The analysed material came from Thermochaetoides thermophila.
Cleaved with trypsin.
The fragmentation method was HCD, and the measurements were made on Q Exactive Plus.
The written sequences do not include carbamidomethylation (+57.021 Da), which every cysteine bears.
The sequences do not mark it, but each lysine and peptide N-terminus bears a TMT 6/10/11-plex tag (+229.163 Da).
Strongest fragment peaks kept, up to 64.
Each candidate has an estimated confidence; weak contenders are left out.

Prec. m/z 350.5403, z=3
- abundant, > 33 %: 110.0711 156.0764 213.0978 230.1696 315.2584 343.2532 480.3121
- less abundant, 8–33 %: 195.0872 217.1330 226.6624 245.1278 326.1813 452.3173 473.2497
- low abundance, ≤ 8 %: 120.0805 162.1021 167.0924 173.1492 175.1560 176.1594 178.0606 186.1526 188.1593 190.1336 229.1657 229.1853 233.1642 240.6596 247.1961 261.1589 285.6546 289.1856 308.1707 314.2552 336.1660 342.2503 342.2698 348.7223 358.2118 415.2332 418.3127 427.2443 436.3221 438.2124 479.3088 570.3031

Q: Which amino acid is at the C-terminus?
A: Histidine (H)

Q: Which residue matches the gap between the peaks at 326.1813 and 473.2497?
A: Measured gap 147.0684 versus residue mass 147.0684: a match to phenylalanine (F).

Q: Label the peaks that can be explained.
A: 156.08 y1+, 213.10 y2+, 326.18 y3+, 473.25 y4+, 570.30 y5+, 285.65 y5++, 343.25 b1+, 480.31 b2+, 240.66 b2++, 289.19 b3++, 195.09 y2-H2O+, 308.17 y3-H2O+, 315.26 a1+, 452.32 a2+, 217.13 PF-CO internal, 233.16 FL-CO internal, 245.13 PF internal, 261.16 FL internal, 358.21 PFL internal, 415.23 PFLG internal, 110.07 imm. H, 120.08 imm. F, 230.17 whole tag

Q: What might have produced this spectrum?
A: LHPFLGH
Match confidence: confident

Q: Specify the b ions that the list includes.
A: b1, b2 and b3.

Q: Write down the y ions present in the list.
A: y1, y2, y3, y4 and y5.